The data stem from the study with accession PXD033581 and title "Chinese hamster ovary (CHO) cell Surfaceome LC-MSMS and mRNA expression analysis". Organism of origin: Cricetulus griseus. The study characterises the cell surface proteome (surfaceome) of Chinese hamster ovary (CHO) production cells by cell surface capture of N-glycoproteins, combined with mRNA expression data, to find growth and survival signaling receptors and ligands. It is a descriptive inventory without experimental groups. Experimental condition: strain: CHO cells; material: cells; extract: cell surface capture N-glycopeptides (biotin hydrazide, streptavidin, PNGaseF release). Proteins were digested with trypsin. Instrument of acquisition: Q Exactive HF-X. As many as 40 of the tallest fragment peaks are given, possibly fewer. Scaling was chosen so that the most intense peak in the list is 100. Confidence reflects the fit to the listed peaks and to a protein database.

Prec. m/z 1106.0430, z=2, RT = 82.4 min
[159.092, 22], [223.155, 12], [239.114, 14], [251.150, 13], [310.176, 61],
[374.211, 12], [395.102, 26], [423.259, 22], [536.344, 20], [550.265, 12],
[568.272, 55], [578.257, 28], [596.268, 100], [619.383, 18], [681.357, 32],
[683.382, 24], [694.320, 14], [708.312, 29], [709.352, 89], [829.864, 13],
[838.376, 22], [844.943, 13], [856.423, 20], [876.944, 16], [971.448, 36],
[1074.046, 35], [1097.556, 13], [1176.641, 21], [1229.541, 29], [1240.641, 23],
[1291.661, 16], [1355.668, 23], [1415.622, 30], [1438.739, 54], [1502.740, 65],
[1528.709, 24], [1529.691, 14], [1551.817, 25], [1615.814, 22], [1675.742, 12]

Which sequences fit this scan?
{"IN(+0.98)ETHIFN(+0.98)GSNWIM(+15.99)LIYK": "95%"}

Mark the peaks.
159.092: imm W
223.155: internal HI-CO
239.114: internal TH
251.150: internal HI
310.176: y2
374.211: internal IM(+15.99)L
423.259: y3
536.344: y4
568.272: a5
578.257: b5-H2O
596.268: b5
619.383: y5-CH4SO
681.357: a6
683.382: y5
708.312: b12^2
709.352: b6
829.864: b14-NH3^2
838.376: b14^2
844.943: y14-CH4SO^2
856.423: b7
876.944: y14^2
971.448: b8
1074.046: prec-CH4SO^2
1176.641: y10-CH4SO
1229.541: b11
1240.641: y10
1291.661: y11-CH4SO
1355.668: y11
1415.622: b12
1438.739: y12-CH4SO
1502.740: y12
1528.709: b13
1551.817: y13-CH4SO
1615.814: y13
1675.742: b14

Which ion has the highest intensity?
The ion at m/z 596.268 is b5, corresponding to the first 5 residues (INETH), charge 1+.

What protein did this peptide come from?
Cation-dependent mannose-6-phosphate receptor (M6pr, A0A8C2MCD2), residues 107 to 124.

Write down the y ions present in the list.
y2, y3, y4, y5, y10, y11, y12, y13 and y14.

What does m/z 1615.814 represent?
The peak at m/z 1615.814 is assigned to y13, which represents the last 13 residues (IFNGSNWIMLIYK), charge 1+.